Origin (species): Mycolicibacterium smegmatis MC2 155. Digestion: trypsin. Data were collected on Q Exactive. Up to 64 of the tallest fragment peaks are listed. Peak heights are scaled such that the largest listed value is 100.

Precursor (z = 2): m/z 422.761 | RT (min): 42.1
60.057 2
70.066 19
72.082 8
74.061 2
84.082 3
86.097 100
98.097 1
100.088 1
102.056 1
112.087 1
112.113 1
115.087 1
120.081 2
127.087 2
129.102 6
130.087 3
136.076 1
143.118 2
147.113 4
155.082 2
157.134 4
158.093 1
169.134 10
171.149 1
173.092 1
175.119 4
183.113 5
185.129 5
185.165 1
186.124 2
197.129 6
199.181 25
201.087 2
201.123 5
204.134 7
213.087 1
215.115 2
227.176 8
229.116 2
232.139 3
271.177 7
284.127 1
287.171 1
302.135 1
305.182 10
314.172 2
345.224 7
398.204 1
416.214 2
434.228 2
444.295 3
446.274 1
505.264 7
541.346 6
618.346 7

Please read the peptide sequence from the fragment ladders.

Since the precursor at m/z 422.761 has charge 2+, its neutral mass is 843.507 Da.

y ladder as read from the C-terminus, with water plus a proton (19.018) as the base:
y1 147.113: +128.095 = K
y2 204.134: +57.021 = G
y3 305.182: +101.048 = T
y4 434.228: +129.046 = E
y5 505.264: +71.036 = A
y6 618.346: +113.082 = L/I
End of the y ladder to MH+: 226.17 = a mass that would fit L/I + L/I

The steps fix [226.17 Da]LAETGK, where a mass stands for residues that they leave open. L stands for leucine or isoleucine, which have the same mass.

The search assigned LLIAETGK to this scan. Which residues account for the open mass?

226.17 = LL (calculated 226.168)
Calculated mass 843.507 Da; observed 843.507 Da.

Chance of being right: 99%
Annotation: {"y1": 147.113, "y2": 204.134, "y3": 305.182, "y4": 434.228, "y5": 505.264, "y6": 618.346, "b2": 227.176, "y1-H2O": 129.102, "y1-NH3": 130.087, "y2-H2O": 186.124, "y3-H2O": 287.171, "y4-H2O": 416.214, "a2": 199.181, "IA-CO internal": 157.134, "AE-CO internal": 173.092, "IA internal": 185.129, "AE internal": 201.087, "AET-H2O internal": 284.127, "AET internal": 302.135, "IAE internal": 314.172, "T immonium": 74.061, "K-NH3 immonium": 84.082, "L/I immonium": 86.097, "E immonium": 102.056}